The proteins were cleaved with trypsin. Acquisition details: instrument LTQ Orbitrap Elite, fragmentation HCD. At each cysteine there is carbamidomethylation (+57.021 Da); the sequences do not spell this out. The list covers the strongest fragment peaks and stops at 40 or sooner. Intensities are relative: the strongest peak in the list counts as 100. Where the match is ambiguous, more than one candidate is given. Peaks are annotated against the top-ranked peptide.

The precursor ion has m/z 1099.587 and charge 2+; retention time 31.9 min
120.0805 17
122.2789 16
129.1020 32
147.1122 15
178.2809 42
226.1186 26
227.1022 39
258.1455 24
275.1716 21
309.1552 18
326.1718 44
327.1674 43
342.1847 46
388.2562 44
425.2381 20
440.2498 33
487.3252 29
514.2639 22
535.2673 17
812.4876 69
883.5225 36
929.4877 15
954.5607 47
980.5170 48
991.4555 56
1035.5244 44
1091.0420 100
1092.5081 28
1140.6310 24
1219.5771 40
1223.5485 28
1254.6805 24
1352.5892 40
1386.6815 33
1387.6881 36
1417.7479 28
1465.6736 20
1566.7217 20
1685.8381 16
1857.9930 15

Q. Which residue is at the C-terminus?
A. Lysine, symbol K.

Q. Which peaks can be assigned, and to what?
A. 147.11 y1 +K; 275.17 y2 +Q; 388.26 y3 +L; 487.33 y4 +V; 812.49 y7 +PEV; 883.52 y8 +A; 954.56 y9 +A; 1140.63 y10 +W; 1254.68 y11 +N; 1417.75 y12 +Y; 342.18 b3 +MPL; 1386.68 b12; 129.10 y1-H2O; 258.15 y2-NH3; 309.16 int PTQ-H2O; 326.17 int PEV; 327.17 int PTQ; 425.24 int PEVV; 440.25 int LPTQ; 1387.69 b12 iso1

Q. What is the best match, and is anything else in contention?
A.
#1 MPLPTQLYNWAAPEVVLQK (very high, 99%)
Likely co-fragmented peptide: ELRDWGLSFDSNLLSFSGR [z=2] - 514.26 b4; 980.52 y9; 1219.58 b10; 1685.84 y15